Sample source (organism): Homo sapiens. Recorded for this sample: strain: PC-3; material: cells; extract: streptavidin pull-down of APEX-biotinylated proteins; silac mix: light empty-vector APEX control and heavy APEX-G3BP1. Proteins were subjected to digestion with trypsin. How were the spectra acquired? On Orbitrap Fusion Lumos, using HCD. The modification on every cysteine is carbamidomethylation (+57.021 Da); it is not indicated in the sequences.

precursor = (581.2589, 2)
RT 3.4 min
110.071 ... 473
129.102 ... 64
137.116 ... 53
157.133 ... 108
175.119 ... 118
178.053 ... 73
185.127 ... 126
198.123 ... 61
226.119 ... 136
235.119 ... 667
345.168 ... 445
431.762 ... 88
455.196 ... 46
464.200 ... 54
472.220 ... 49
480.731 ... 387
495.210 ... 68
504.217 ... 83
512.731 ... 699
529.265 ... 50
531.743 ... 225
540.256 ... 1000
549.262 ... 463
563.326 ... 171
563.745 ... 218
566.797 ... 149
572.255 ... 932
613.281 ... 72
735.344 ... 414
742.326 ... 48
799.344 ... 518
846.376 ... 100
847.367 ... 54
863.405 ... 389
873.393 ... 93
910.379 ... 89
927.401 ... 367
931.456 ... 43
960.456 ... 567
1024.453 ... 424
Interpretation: HPQGEQM[+15.9949]YR
Reliability: 99%
Modified residues: oxidation on M7
Calculated monoisotopic mass: 1160.5033 Da
Backbone bonds with an ion: 6 of 8
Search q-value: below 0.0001
From protein: Plectin (PLEC, Q15149)
Protein positions: 601-609
Protein's organism: Homo sapiens
Precursor neutral mass: 1160.503 Da
Order taken from the database: Q6-Y8
Peak annotations: 110.071 -> imm H, 175.119 -> y1, 198.123 -> int. PQ-28, 226.119 -> int. PQ, 235.119 -> b2, 345.168 -> b3-18, 455.196 -> y7-18^2+, 464.200 -> y7^2+, 480.731 -> y8-64^2+, 504.217 -> y8-17^2+, 512.731 -> y8^2+, 549.262 -> p-64^2+, 572.255 -> p-18^2+, 613.281 -> y4, 735.344 -> y6-64, 742.326 -> y5, 799.344 -> y6, 863.405 -> y7-64, 910.379 -> y7-17, 927.401 -> y7, 960.456 -> y8-64, 1024.453 -> y8